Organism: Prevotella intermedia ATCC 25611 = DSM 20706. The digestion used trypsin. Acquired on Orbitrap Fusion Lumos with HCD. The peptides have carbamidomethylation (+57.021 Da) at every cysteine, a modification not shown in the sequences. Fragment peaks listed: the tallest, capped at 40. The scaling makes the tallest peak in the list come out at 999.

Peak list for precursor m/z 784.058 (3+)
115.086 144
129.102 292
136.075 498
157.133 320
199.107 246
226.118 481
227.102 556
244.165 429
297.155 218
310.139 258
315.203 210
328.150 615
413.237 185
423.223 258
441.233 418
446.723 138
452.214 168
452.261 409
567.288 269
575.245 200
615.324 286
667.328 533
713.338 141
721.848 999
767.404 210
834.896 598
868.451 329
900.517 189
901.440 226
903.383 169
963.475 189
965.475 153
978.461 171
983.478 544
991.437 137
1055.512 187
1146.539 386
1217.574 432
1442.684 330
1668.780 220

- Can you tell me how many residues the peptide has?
  It has 22 residues.

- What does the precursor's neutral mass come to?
  2349.152 Da, which is the difference m/z − 1.00728 multiplied by 3.

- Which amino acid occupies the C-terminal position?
  Lysine, i.e. K.

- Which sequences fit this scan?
  AGIPETLPEPQAYDTSIN[+0.9840]HAPK
Confidence: confident

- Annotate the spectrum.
  129.102: y1-18
136.075: immonium Y
199.107: PE-28 internal
226.118: PQ internal
227.102: PE internal
244.165: y2
297.155: PQA internal
310.139: PET-18 internal
315.203: y3
328.150: PET internal
441.233: IPET internal
452.214: PEPQ internal
452.261: y4
567.288: y5
575.245: PQAYD internal
667.328: PETLPE internal
713.338: y13-17(2+)
721.848: y13(2+)
767.404: y7
834.896: y15(2+)
868.451: y8
965.475: y9-18
983.478: y9
1146.539: y10
1217.574: y11
1442.684: y13
1668.780: y15

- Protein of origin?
  Urocanate hydratase (hutU, A0A2A6EE48), residues 12 to 33.

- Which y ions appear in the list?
  y2, y3, y4, y5, y7, y8, y9, y10, y11, y13 and y15.